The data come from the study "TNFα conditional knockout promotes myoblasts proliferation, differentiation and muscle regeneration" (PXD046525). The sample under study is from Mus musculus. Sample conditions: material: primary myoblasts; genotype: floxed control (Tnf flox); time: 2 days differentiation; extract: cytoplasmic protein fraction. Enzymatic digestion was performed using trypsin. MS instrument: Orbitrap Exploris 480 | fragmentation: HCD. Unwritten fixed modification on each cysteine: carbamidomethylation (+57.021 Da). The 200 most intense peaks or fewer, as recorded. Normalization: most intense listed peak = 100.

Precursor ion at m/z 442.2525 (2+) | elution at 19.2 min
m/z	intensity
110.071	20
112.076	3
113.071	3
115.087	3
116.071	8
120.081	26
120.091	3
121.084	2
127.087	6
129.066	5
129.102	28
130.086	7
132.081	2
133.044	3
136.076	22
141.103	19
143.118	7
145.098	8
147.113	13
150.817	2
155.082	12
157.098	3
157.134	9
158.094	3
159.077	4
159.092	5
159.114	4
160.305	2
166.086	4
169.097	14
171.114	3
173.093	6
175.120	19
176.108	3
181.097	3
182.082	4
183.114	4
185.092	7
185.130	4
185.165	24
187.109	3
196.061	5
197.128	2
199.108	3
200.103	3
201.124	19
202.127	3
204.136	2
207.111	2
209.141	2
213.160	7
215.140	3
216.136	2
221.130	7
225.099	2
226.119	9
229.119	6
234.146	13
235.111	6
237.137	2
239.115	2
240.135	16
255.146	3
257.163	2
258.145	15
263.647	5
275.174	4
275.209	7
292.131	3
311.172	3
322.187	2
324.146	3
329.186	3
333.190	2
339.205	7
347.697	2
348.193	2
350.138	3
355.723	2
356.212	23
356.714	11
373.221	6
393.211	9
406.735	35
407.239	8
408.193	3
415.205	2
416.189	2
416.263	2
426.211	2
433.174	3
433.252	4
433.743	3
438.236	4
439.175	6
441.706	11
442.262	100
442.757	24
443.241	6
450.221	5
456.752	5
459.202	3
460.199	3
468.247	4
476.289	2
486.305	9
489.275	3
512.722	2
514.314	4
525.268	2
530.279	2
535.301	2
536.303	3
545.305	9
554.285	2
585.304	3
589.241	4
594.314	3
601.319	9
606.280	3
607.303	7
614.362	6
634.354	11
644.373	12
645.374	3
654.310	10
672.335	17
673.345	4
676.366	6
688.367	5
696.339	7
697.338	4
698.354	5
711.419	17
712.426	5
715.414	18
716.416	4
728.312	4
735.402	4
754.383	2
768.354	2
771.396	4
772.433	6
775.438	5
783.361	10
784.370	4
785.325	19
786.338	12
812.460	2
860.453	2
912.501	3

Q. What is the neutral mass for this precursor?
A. 882.490 Da, which is the difference m/z − 1.00728 multiplied by 2.

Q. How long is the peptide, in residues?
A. Length: 8 residues.

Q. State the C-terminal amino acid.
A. Arginine, R.

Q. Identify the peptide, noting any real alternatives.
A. {"ATPQLPTR": "99%"}

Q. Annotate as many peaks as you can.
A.
y(7)^2: 406.735
y(6)^2: 356.212
y(1): 175.120
y(6): 711.419
b(2)-H2O: 155.082
y(6)^2+i: 356.714
y(4): 486.305
y(7)^2+i: 407.239
a(2): 145.098
b(2): 173.093
y(3): 373.221
y(5): 614.362
y(6)+i: 712.426
precursor-H2O^2: 433.252
y(1)-NH3: 158.094
precursor-NH3^2: 433.743
y(7): 812.460
y(6)-NH3^2: 347.697